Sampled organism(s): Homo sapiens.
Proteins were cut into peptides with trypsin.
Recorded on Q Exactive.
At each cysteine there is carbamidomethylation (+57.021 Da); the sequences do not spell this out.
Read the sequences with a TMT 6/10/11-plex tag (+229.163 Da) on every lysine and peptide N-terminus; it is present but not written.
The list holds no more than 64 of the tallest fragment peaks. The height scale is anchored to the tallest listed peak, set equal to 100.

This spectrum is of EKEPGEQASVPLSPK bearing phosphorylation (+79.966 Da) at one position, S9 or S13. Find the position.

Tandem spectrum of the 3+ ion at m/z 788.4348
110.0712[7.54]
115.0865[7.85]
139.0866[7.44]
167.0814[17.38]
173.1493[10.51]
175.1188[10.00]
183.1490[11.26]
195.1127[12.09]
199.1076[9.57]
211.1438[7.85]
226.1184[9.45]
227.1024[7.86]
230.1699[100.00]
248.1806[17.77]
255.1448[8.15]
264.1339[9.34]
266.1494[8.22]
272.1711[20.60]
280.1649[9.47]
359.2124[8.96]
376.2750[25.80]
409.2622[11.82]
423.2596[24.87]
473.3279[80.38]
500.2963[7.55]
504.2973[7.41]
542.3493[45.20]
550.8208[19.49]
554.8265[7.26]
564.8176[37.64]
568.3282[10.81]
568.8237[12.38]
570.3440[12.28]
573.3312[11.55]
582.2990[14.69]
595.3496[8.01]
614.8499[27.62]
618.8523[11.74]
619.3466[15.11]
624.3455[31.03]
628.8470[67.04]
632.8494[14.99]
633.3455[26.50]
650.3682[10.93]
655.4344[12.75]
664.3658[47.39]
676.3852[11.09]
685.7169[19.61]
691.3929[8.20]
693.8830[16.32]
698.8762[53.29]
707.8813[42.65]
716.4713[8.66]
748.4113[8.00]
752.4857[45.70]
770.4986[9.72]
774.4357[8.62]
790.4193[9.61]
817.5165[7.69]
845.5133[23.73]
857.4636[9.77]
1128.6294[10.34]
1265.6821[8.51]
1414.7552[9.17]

b9^2 at 707.8813 and b9 at 1414.7552 will fit S13 but will not fit S9. Answer: S13 (EKEPGEQASVPLS[+79.9663]PK).

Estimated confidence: secure
Peak labels:
whole tag 230.17
y2 473.33
b7^2 628.85
b9-18^2 698.88
b8^2 664.37
y5-98 752.49
y3-98 542.35
b9^2 707.88
b6^2 564.82
y1 376.28
b3^2 423.26
b3 845.51
y4-98 655.43
internal-PL-28 183.15
b6 1128.63
internal-EP-28 199.11
b9 1414.76
b1 359.21
b2 716.47
b10-18^2 748.41
internal-EP 227.10
internal-PL 211.14
a3 817.52
b5^2 500.30